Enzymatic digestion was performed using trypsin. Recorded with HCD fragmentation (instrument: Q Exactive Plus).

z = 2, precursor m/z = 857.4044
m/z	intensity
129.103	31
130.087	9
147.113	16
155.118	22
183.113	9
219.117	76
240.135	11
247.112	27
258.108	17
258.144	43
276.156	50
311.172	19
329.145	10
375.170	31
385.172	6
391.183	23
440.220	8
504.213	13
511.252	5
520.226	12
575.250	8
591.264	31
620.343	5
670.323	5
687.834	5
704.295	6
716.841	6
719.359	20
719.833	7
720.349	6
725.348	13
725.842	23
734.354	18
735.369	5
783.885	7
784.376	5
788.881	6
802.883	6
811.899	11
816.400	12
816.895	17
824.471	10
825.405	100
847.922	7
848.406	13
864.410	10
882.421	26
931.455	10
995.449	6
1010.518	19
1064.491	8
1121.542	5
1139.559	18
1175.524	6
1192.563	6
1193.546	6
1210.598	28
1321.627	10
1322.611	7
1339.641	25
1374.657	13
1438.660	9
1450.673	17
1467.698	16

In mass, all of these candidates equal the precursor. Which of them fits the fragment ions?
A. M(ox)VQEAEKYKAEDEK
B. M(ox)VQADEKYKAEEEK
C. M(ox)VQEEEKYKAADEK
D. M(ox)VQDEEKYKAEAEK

Option A.

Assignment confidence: very high
Identified fragments:
| m/z | ion |
|---|---|
| 147.11 | y1 |
| 276.16 | y2 |
| 391.18 | y3 |
| 520.23 | y4 |
| 591.26 | y5 |
| 719.36 | y6 |
| 882.42 | y7 |
| 1010.52 | y8 |
| 1139.56 | y9 |
| 1210.60 | y10 |
| 1339.64 | y11 |
| 670.32 | y11(2+) |
| 1467.70 | y12 |
| 734.35 | y12(2+) |
| 783.89 | y13(2+) |
| 247.11 | b2 |
| 375.17 | b3 |
| 504.21 | b4 |
| 575.25 | b5 |
| 704.30 | b6 |
| 995.45 | b8 |
| 1438.66 | b12 |
| 719.83 | b12(2+) |
| 129.10 | y1-H2O |
| 130.09 | y1-NH3 |
| 258.14 | y2-H2O |
| 864.41 | y7-H2O |
| 1121.54 | y9-H2O |
| 1321.63 | y11-H2O |
| 1322.61 | y11-NH3 |
| 1450.67 | y12-NH3 |
| 725.35 | y12-H2O(2+) |
| 725.84 | y12-NH3(2+) |
| 183.11 | b2-CH4SO |
| 311.17 | b3-CH4SO |
| 511.25 | b5-CH4SO |
| 931.46 | b8-CH4SO |
| 1374.66 | b12-CH4SO |
| 219.12 | a2 |
| 825.41 | precursor-CH4SO(2+) |
| 848.41 | precursor-H2O(2+) |
| 258.11 | QE internal |
| 329.15 | QEA internal |